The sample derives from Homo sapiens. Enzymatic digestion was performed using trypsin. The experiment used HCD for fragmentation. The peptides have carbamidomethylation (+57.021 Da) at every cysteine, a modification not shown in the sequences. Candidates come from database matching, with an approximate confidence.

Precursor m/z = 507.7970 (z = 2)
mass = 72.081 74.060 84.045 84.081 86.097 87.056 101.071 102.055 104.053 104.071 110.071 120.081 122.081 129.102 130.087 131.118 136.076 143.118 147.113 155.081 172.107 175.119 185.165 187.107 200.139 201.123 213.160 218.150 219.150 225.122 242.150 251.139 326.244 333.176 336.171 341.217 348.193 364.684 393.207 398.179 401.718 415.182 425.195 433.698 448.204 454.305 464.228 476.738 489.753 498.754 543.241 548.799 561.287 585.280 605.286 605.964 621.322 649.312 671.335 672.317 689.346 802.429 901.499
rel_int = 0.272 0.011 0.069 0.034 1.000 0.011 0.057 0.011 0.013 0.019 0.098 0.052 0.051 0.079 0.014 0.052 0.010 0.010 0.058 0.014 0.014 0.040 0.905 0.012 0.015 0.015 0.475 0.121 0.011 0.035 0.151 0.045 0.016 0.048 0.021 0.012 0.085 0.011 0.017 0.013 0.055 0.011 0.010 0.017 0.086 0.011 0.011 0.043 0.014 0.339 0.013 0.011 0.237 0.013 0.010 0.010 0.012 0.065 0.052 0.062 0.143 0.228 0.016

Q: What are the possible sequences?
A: LVLQIDN(deam)AK
Chance of being right: 99%

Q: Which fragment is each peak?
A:
* 72.08 = imm V
* 84.05 = imm Q-NH3
* 84.08 = imm K-NH3
* 86.10 = imm L/I
* 101.07 = imm Q
* 129.10 = y1-H2O
* 130.09 = y1-NH3
* 147.11 = y1
* 185.17 = a2
* 200.14 = y2-H2O
* 201.12 = y2-NH3
* 213.16 = b2
* 218.15 = y2
* 242.15 = int. LQ
* 326.24 = b3
* 333.18 = y3
* 336.17 = y6-H2O^2
* 341.22 = int. VLQ
* 393.21 = y7-NH3^2
* 401.72 = y7^2
* 415.18 = int. IDN(deam)A
* 448.20 = y4
* 454.31 = b4
* 561.29 = y5
* 671.34 = y6-H2O
* 672.32 = y6-NH3
* 689.35 = y6
* 802.43 = y7
* 901.50 = y8

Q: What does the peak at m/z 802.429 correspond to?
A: m/z 802.429 is assigned as y7, that is, the last 7 residues (LQIDNAK), charge 1+.